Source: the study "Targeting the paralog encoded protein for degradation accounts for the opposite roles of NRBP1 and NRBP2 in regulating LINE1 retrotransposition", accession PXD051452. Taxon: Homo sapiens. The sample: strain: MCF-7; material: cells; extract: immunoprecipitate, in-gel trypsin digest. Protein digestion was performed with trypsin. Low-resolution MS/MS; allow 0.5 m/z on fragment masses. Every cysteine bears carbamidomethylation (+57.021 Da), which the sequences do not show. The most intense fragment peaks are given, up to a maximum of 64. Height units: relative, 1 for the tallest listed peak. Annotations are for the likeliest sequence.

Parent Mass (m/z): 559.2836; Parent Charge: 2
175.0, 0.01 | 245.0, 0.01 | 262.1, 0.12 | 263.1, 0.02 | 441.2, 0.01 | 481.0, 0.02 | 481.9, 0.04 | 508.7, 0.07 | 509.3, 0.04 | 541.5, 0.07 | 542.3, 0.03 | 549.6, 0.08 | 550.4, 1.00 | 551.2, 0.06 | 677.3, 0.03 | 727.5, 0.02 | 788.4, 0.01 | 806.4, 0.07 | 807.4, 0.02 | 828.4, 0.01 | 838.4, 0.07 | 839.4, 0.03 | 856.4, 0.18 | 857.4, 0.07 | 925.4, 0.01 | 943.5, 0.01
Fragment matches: 262.1 (y2 +SR) | 677.3 (y6) | 806.4 (y7 +E) | 481.9 (y8++ +R) | 441.2 (b3 +[Acetyl]-LRE) | 727.5 (b6 +QGT) | 856.4 (b7 +E) | 943.5 (b8 +S) | 788.4 (y7-H2O) | 838.4 (b7-H2O) | 925.4 (b8-H2O) | 550.4 (prec-H2O++) | 807.4 (y7 isotope) | 857.4 (b7 isotope)
Possible peptides: {"[Acetyl]-LREQGTESR": 0.90}
Molecular formula: C44H76N16O18 | Precursor mass error: +0.3 ppm | Cleavages seen: 6 of 8 | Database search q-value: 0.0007 | Protein's organism: Homo sapiens | Observed mass: 1116.553 Da | Order taken from the database: Q4-T6